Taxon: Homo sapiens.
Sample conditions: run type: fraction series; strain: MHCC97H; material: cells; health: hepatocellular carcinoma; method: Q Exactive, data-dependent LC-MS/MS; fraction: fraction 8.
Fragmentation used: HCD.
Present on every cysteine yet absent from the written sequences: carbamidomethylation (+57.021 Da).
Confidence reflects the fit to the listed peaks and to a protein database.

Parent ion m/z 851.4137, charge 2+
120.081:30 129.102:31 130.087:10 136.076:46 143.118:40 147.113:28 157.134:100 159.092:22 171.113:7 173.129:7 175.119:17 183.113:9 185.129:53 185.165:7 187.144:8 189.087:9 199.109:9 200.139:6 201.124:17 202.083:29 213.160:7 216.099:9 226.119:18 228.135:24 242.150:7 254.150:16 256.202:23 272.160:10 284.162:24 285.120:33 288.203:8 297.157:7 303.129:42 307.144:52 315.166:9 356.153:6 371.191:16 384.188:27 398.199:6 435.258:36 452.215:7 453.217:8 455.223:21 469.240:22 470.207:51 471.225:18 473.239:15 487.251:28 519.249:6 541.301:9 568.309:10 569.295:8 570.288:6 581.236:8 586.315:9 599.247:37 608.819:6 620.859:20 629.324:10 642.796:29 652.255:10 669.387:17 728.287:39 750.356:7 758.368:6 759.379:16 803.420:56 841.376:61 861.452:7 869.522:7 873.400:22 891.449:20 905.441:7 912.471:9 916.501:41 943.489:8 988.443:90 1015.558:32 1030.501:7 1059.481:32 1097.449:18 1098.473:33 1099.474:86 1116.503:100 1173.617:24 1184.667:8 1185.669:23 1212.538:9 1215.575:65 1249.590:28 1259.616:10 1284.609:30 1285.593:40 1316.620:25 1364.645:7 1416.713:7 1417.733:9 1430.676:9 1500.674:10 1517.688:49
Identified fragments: 147.113 -> y1 +K, 307.144 -> y2 +C, 470.207 -> y3 +Y, 599.247 -> y4 +E, 728.287 -> y5 +E, 841.376 -> y6 +L, 988.443 -> y7 +F, 1116.503 -> y8 +Q, 1215.575 -> y9 +V, 1316.620 -> y10 +T, 1430.676 -> y11 +N, 1517.688 -> y12 +S, 185.129 -> b2 +AI, 272.160 -> b3 +S, 487.251 -> b5 +NT, 586.315 -> b6 +V, 861.452 -> b8 +QF, 129.102 -> y1-H2O, 130.087 -> y1-NH3, 581.236 -> y4-H2O, 1099.474 -> y8-NH3, 1500.674 -> y12-NH3, 254.150 -> b3-H2O, 469.240 -> b5-H2O, 568.309 -> b6-H2O, 569.295 -> b6-NH3, 157.134 -> a2, 173.129 -> internal IS-CO, 183.113 -> internal IS-H2O, 200.139 -> internal VQ-CO, 201.124 -> internal IS, 202.083 -> internal SN, 216.099 -> internal NT, 228.135 -> internal VQ, 285.120 -> internal SNT-H2O, 297.157 -> internal ISN-H2O, 303.129 -> internal SNT, 315.166 -> internal ISN, 519.249 -> internal FLEE, 120.081 -> immonium F, 136.076 -> immonium Y
Call: AISNTVQFLEEYCK
How sure: 99%
Molecular formula: C75H116N18O25S | Calculated monoisotopic mass: 1700.8080 Da | Mass error: +2.9 ppm | Explained intensity: 57% | Measured neutral mass: 1700.813 Da